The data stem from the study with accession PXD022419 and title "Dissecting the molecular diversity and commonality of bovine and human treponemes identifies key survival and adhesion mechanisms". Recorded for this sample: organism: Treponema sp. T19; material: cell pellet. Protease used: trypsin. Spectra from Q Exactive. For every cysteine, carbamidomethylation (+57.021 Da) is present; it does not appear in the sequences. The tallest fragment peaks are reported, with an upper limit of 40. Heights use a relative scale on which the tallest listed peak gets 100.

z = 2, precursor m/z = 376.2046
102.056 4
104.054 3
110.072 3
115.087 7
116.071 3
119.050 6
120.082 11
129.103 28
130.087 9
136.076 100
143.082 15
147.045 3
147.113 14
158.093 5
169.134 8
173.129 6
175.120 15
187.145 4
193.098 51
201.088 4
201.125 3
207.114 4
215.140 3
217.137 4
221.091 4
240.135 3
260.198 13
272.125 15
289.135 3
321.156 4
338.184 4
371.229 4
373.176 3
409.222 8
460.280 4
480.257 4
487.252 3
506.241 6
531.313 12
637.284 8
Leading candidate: GYAAELK (0.90)
Modifications: none
Formula: C34H54N8O11
Calculated monoisotopic mass: 750.3912 Da
Precursor mass error: +4.6 ppm
Explained intensity: 70%
Bond coverage: 4 of 6
Protein match: Uncharacterized protein (HMPREF9195_02368, A0AA87TFG2)
Residues the ladder does not order: G1-Y2, A4-E5
Peaks accounted for: 102.056 E immonium, 115.087 int AA-CO, 129.103 y1-H2O, 130.087 y1-NH3, 136.076 Y immonium, 143.082 int AA, 147.113 y1, 193.098 a2, 201.088 int AE, 221.091 b2, 260.198 y2, 272.125 int AAE, 371.229 y3-H2O, 460.280 y4, 531.313 y5